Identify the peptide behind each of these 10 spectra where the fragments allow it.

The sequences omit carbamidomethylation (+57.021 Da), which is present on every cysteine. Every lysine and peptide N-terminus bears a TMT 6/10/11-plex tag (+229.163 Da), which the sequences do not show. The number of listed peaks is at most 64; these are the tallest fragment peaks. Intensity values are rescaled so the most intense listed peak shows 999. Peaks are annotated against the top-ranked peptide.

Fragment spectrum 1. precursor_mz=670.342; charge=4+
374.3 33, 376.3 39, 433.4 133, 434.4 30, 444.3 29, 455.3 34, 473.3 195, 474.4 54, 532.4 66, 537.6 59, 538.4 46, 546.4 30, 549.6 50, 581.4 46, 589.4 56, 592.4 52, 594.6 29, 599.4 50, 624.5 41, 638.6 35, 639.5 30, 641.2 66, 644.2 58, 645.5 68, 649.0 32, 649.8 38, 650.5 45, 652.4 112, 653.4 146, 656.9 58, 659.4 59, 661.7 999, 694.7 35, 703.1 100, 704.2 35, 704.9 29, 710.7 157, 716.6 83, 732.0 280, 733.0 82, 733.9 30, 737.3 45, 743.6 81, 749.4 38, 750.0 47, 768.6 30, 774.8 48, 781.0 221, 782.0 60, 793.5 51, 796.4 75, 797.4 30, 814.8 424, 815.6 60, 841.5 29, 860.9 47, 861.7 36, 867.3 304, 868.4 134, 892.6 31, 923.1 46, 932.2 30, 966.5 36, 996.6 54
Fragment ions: no assignments
Interpretation: unidentified

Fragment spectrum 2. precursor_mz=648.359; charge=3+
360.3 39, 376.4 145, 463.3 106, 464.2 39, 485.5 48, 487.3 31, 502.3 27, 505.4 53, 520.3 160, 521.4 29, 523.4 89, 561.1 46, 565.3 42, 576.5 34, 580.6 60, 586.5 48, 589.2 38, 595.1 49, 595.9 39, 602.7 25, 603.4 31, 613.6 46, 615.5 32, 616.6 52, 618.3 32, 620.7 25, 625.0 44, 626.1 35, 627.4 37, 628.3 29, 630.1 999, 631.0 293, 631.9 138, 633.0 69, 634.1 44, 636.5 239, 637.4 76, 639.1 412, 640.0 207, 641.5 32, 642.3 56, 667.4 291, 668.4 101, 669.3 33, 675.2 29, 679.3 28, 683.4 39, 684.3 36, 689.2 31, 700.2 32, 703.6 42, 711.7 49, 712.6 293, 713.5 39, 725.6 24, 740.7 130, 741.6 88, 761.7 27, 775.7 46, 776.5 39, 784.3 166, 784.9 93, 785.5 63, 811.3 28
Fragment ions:
- y1, 376.4
- y2, 463.3
- y2 isotope, 464.2
- y3, 520.3
- b10-H2O²⁺, 630.1
- b10²⁺, 639.1
- y4, 667.4
- y4 isotope, 668.4
- b11²⁺, 712.6
- b12²⁺, 740.7
- b13²⁺, 784.3
Interpretation: YQQLEGAGTVFGSK, 0.85
Molecular formula: C82[13C]8H141N19[15N]2O26
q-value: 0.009

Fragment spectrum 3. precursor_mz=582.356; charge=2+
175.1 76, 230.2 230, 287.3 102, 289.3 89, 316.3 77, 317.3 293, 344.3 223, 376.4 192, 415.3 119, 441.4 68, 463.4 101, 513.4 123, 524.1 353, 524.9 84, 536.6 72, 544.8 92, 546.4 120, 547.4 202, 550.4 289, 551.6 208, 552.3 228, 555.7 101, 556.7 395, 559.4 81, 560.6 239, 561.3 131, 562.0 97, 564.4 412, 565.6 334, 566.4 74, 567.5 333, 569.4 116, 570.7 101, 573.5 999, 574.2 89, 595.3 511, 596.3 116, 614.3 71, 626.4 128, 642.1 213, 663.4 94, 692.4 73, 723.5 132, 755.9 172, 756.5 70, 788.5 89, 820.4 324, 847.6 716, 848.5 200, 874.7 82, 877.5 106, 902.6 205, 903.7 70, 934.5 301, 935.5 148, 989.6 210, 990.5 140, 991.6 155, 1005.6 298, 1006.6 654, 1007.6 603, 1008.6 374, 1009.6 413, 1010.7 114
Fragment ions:
- a1, 289.3
- b1, 317.3
- y1, 376.4
- y2, 463.4
- y3, 550.4
- precursor-H2O²⁺, 573.5
- b4, 614.3
- y4, 663.4
- b6, 788.5
- y6, 847.6
- y6 isotope, 848.5
Interpretation: SPSLSSK, 0.65

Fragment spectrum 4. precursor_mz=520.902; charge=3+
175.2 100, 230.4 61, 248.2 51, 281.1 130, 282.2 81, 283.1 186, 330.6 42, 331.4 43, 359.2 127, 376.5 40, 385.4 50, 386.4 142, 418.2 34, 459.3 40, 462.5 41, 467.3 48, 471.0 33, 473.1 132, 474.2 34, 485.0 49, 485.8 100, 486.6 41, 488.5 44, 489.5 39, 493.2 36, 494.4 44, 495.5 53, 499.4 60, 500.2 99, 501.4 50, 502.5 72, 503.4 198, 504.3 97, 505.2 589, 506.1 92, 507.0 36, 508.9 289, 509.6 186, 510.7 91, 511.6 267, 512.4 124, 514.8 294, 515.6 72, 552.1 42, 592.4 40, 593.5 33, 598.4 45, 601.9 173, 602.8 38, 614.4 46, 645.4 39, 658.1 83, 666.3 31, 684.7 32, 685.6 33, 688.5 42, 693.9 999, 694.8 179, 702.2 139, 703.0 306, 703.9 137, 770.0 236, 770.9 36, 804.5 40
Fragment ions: no assignments
Interpretation: no confident match

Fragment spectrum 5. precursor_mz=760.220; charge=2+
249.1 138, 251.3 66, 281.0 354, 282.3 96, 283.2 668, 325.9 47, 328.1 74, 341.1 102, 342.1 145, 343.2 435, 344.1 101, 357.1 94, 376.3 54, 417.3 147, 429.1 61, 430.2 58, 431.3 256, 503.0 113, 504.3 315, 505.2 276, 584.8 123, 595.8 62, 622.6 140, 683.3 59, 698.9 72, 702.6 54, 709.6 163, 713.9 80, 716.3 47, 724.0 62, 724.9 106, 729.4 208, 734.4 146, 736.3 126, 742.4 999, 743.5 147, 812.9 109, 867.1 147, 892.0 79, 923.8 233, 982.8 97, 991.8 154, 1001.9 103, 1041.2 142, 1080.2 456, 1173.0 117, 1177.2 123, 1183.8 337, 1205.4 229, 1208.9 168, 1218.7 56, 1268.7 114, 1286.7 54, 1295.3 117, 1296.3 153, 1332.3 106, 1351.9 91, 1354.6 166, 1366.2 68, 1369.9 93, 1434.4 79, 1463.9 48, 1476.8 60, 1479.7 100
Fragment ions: no assignments
Interpretation: unidentified

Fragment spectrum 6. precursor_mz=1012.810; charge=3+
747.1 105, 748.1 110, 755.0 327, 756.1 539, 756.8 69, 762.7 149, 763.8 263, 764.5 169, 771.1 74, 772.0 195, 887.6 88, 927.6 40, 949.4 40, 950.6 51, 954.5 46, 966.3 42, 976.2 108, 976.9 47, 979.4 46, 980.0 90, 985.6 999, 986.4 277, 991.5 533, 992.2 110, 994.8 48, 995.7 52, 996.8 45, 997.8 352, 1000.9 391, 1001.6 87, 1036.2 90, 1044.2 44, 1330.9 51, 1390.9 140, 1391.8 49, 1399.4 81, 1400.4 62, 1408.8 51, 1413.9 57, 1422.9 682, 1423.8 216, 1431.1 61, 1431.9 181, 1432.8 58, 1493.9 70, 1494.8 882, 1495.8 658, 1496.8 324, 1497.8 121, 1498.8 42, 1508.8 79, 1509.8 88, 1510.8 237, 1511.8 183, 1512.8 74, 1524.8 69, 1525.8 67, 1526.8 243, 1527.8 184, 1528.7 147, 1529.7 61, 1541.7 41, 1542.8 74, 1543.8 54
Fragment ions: no assignments
Interpretation: not identified

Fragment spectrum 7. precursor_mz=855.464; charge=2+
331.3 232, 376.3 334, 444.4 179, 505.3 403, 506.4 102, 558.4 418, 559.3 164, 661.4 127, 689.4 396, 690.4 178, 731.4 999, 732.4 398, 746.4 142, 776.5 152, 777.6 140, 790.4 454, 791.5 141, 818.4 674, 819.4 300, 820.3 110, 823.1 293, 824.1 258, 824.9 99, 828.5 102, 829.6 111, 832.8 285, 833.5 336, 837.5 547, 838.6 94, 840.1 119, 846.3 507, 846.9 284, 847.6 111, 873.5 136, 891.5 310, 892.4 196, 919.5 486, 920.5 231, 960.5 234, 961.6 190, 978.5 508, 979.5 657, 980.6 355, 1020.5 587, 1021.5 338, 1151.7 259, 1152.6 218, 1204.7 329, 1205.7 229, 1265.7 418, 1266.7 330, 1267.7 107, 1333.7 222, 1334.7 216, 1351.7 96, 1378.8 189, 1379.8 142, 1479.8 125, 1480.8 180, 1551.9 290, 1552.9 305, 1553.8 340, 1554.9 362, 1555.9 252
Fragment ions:
- b1, 331.3
- y1, 376.3
- b2, 444.4
- y2, 505.3
- y2 isotope, 506.4
- b3, 558.4
- b3 isotope, 559.3
- a4, 661.4
- b4, 689.4
- b4 isotope, 690.4
- y4, 731.4
- y4 isotope, 732.4
- b5, 790.4
- b5 isotope, 791.5
- y5, 818.4
- y5 isotope, 819.4
- precursor-H2O²⁺, 846.3
- b6-H2O, 873.5
- b6, 891.5
- b6 isotope, 892.4
- y6, 919.5
- y6 isotope, 920.5
- b7-H2O, 960.5
- b7, 978.5
- y7, 1020.5
- y7 isotope, 1021.5
- y8, 1151.7
- y8 isotope, 1152.6
- b9, 1204.7
- b9 isotope, 1205.7
- y9, 1265.7
- y9 isotope, 1266.7
- b10, 1333.7
- b10 isotope, 1334.7
- y10, 1378.8
- y10 isotope, 1379.8
Interpretation: TLNMTTSPEEK isolated at M+1, 0.90
Molecular formula: C67[13C]8H127N15[15N]2O25S

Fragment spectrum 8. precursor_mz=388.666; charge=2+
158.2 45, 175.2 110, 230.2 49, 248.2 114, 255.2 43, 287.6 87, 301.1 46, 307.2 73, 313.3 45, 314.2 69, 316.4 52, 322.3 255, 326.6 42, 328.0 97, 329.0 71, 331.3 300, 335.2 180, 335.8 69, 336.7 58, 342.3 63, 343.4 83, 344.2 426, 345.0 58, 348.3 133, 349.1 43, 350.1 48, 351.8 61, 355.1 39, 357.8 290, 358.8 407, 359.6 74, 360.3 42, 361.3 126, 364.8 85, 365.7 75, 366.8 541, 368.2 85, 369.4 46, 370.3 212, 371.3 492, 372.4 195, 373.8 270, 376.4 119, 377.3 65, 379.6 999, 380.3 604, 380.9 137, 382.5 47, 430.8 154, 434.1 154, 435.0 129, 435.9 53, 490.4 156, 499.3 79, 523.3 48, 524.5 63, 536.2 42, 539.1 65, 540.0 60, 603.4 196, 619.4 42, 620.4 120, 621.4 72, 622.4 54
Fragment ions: no assignments
Interpretation: none found

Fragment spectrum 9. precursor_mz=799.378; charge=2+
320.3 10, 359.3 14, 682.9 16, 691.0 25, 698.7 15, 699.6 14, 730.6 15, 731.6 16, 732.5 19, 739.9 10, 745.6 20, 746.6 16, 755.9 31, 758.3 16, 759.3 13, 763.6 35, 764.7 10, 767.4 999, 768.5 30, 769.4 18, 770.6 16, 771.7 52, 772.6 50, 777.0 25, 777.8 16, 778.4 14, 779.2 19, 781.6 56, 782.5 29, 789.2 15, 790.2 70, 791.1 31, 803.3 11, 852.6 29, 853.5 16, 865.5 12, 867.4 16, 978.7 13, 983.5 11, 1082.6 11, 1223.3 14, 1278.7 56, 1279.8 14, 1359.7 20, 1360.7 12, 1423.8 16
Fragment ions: no assignments
Interpretation: not identified

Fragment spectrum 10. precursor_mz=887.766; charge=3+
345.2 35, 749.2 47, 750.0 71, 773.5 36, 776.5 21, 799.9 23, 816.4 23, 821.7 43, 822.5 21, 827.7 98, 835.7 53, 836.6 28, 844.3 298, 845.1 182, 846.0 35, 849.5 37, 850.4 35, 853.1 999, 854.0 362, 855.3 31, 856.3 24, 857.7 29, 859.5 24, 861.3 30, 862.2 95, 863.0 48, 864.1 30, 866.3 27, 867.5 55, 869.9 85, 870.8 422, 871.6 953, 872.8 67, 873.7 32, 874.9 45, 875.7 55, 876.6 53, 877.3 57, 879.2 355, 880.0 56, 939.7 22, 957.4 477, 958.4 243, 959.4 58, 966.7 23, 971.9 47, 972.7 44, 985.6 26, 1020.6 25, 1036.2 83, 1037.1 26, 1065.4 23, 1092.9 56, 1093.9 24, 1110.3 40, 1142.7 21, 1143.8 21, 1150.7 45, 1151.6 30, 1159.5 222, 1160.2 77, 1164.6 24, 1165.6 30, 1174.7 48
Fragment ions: no assignments
Interpretation: unassigned

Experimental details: Organism(s): Homo sapiens. Conditions of this sample: material: GFP-trap pulldown from cultured cells; treatment: GFP-trap pull-down; method: TMT 10plex, high-pH fractionated, SPS-MS3, Proteome Discoverer result file. The protease used was trypsin. Fragmentation was carried out by CID. Fragment m/z values are accurate only to about 0.5.